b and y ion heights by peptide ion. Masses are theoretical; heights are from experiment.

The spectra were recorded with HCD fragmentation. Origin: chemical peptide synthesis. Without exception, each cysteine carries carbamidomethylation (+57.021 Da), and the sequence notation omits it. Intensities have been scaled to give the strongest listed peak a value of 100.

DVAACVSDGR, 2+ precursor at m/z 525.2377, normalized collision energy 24
215.103	63 <b2>
232.140	13 <y2>
286.140	55 <b3>
347.153	28 <y6(2+)>
357.177	20 <b4>
382.671	9 <y7(2+)>
418.190	29 <y8(2+)>
434.199	37 <y4>
517.208	6 <b5>
533.268	40 <y5>
616.276	4 <b6>
693.298	82 <y6>
764.336	71 <y7>
835.373	100 <y8>

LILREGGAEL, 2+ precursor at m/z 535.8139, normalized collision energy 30
132.102	48 <y1>
227.175	42 <b2>
261.145	6 <y2>
405.745	3 <b8(2+)>
470.267	10 <b9(2+)>
479.272	3 <y9(2+)>
496.361	7 <b4>
625.403	4 <b5>
682.425	7 <b6>
731.368	13 <y7>
739.446	18 <b7>
810.483	74 <b8>
844.452	100 <y8>
939.526	99 <b9>
957.536	15 <y9>

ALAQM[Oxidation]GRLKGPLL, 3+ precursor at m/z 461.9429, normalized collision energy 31
132.102	6 <y1>
185.128	20 <b2>
256.166	2 <b3>
342.239	3 <y3>
399.260	5 <y4>
500.802	5 <y9(2+)>
527.355	2 <y5>
564.832	18 <y10(2+)>
600.350	100 <y11(2+)>
656.892	10 <y12(2+)>
853.562	2 <y8>
1000.597	3 <y9>

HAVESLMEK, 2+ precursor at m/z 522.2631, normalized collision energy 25
147.113	34 <y1>
209.103	86 <b2>
219.111	5 <b4(2+)>
276.155	16 <y2>
308.172	13 <b3>
407.196	9 <y3>
437.214	10 <b4>
524.246	5 <b5>
607.312	10 <y5>
637.330	20 <b6>
736.355	21 <y6>
768.371	20 <b7>
835.423	100 <y7>
897.413	24 <b8>
906.460	63 <y8>

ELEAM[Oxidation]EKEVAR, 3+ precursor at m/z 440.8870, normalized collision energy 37
175.119	46 <y1>
243.134	5 <b2>
246.156	31 <y2>
301.685	14 <y5(2+)>
345.224	52 <y3>
366.206	4 <y6(2+)>
439.724	23 <y7(2+)>
474.267	100 <y4>
475.242	27 <y8(2+)>
539.763	7 <y9(2+)>
602.362	71 <y5>
731.405	54 <y6>
878.440	3 <y7>

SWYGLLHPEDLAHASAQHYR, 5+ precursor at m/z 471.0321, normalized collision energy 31
175.119	13 <y1>
238.124	7 <y3(2+)>
274.119	47 <b2>
302.154	1 <y4(2+)>
323.827	10 <y8(3+)>
337.672	2 <y5(2+)>
338.182	18 <y2>
347.506	2 <y9(3+)>
381.188	5 <y6(2+)>
385.200	4 <y10(3+)>
416.707	11 <y7(2+)>
475.241	21 <y3>
485.236	32 <y8(2+)>
498.908	30 <y13(3+)>
520.755	11 <y9(2+)>
544.594	28 <y14(3+)>
577.297	9 <y10(2+)>
582.289	4 <y15(3+)>
603.300	10 <y4>
619.983	5 <y16(3+)>
626.304	2 <b17(3+)>
634.810	13 <y11(2+)>
638.990	44 <y17(3+)>
674.337	14 <y5>
693.345	3 <y18(3+)>
699.331	13 <y12(2+)>
747.858	100 <y13(2+)>
755.371	1 <y19(3+)>
761.369	44 <y6>
816.387	10 <y14(2+)>
832.406	46 <y7>
872.929	3 <y15(2+)>
969.465	13 <y8>
1039.514	1 <y18(2+)>
1040.502	5 <y9>
1268.613	2 <y11>
1494.708	1 <y13>

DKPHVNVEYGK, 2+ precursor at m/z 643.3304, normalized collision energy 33
147.113	10 <y1>
204.134	24 <y2>
244.129	9 <b2>
341.182	1 <b3>
367.198	27 <y3>
395.714	1 <b7(2+)>
460.235	2 <b8(2+)>
473.243	30 <y8(2+)>
478.241	11 <b4>
496.240	6 <y4>
521.769	100 <y9(2+)>
577.309	6 <b5>
585.817	13 <y10(2+)>
595.309	4 <y5>
691.352	2 <b6>
709.352	18 <y6>
790.421	3 <b7>
808.420	25 <y7>
919.463	7 <b8>
945.479	14 <y8>
1042.532	38 <y9>
1082.526	4 <b9>
1139.548	2 <b10>

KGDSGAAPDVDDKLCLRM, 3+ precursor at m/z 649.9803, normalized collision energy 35
150.058	4 <y1>
186.124	8 <b2>
301.151	17 <b3>
306.159	9 <y2>
410.730	21 <y6(2+)>
419.243	17 <y3>
445.204	6 <b5>
468.244	27 <y7(2+)>
516.241	27 <b6>
525.757	12 <y8(2+)>
575.291	23 <y9(2+)>
579.274	79 <y4>
587.278	86 <b7>
632.805	5 <y10(2+)>
681.331	49 <y11(2+)>
685.333	4 <b14(2+)>
692.358	100 <y5>
716.850	13 <y12(2+)>
752.368	2 <y13(2+)>
765.349	4 <b15(2+)>
780.879	4 <y14(2+)>
799.358	64 <b9>
820.453	40 <y6>
824.395	6 <y15(2+)>
881.909	3 <y16(2+)>
898.427	8 <b10>
910.419	8 <y17(2+)>
935.480	32 <y7>
1013.453	9 <b11>
1050.507	37 <y8>
1128.480	9 <b12>
1149.575	14 <y9>
1264.602	7 <y10>
1361.655	22 <y11>
1432.692	3 <y12>

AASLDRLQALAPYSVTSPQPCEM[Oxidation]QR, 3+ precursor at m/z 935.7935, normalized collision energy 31
143.081	2 <b2>
175.119	3 <y1>
303.178	3 <y2>
418.673	15 <y6(2+)>
428.238	3 <b8(2+)>
450.213	5 <y3>
463.756	9 <b9(2+)>
520.298	7 <b10(2+)>
531.229	14 <y8(2+)>
555.817	5 <b11(2+)>
574.745	5 <y9(2+)>
579.255	3 <y4>
604.343	4 <b12(2+)>
614.326	3 <b6>
727.410	3 <b7>
739.286	3 <y5>
836.339	50 <y6>
848.377	3 <y14(2+)>
855.468	11 <b8>
926.505	16 <b9>
964.398	3 <y7>
1039.589	35 <b10>
1061.450	58 <y8>
1110.627	100 <b11>
1148.482	20 <y9>
1249.530	19 <y10>
1348.598	1 <y11>
1370.743	5 <b13>
1435.630	3 <y12>
1457.775	5 <b14>
1556.843	5 <b15>
1657.891	3 <b16>
1695.746	3 <y14>
1744.923	4 <b17>

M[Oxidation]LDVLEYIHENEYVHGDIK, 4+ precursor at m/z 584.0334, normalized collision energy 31
147.113	39 <y1>
260.197	100 <y2>
261.127	28 <b2>
285.156	12 <y5(2+)>
334.690	3 <y6(2+)>
375.224	2 <y3>
376.154	19 <b3>
432.245	22 <y4>
447.546	9 <y11(3+)>
475.222	9 <b4>
485.241	4 <y12(3+)>
539.595	7 <y13(3+)>
569.304	34 <y5>
582.609	7 <y14(3+)>
602.286	5 <y10(2+)>
620.304	16 <y15(3+)>
653.327	13 <y16(3+)>
668.373	13 <y6>
670.815	46 <y11(2+)>
691.669	4 <y17(3+)>
727.357	15 <y12(2+)>
729.364	2 <y18(3+)>
751.845	4 <b12(2+)>
808.889	22 <y13(2+)>
831.436	7 <y7>
873.410	25 <y14(2+)>
929.952	34 <y15(2+)>
960.479	3 <y8>
979.486	4 <y16(2+)>
1037.000	2 <y17(2+)>
1074.521	8 <y9>
1203.564	9 <y10>
1340.623	6 <y11>

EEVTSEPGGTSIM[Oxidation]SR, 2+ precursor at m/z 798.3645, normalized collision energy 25
259.092	8 <b2>
262.151	1 <y2>
358.161	7 <b3>
409.186	3 <y3>
459.209	7 <b4>
461.227	5 <y9(2+)>
546.241	3 <b5>
609.302	3 <y5>
619.788	3 <y12(2+)>
669.322	6 <y13(2+)>
675.283	14 <b6>
710.350	1 <y6>
767.372	3 <y7>
824.393	3 <y8>
921.446	100 <y9>
1050.488	9 <y10>
1137.521	10 <y11>
1238.568	9 <y12>
1337.637	1 <y13>

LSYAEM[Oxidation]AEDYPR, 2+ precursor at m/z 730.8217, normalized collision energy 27
175.119	10 <y1>
201.123	33 <b2>
272.172	83 <y2>
364.187	30 <b3>
435.235	90 <y3>
449.192	8 <y7(2+)>
549.232	23 <y9(2+)>
550.262	42 <y4>
564.266	10 <b5>
630.764	88 <y10(2+)>
674.280	19 <y11(2+)>
679.305	57 <y5>
711.302	8 <b6>
750.342	86 <y6>
782.339	4 <b7>
897.377	77 <y7>
911.382	2 <b8>
1026.408	100 <b9>
1097.457	86 <y9>
1189.472	2 <b10>
1260.520	24 <y10>
1347.552	13 <y11>